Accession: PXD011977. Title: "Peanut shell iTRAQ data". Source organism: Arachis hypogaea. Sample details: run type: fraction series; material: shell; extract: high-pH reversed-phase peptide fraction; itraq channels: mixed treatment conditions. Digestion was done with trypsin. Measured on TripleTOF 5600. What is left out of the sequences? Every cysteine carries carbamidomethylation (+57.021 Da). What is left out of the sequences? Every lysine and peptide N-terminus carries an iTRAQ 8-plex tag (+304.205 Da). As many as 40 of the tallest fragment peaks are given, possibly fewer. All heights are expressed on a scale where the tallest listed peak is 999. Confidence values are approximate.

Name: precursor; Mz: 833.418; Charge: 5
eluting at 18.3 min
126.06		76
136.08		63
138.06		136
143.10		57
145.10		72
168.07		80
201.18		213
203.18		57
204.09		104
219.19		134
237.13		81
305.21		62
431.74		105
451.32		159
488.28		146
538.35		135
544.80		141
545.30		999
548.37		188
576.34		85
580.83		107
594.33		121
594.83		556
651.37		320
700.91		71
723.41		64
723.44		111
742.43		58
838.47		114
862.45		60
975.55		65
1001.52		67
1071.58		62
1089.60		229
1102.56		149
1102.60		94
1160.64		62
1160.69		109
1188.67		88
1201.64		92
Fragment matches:
  451.32 y1
  1160.64 y8
  580.83 y8^2+
  545.30 b8^2+
  1071.58 b8-H2O
  136.08 imm(Y)
  305.21 intact tag
Possible identities:
- AHSHGPTPTSFDLETATYSHYDLLGSVLGSHEK: very low, 20%
- ESDADDDDAFPMFMEGARFGELKLEVGMK: very low, 10%
- anything else: moderate, 70%
Observed mass: 4162.054 Da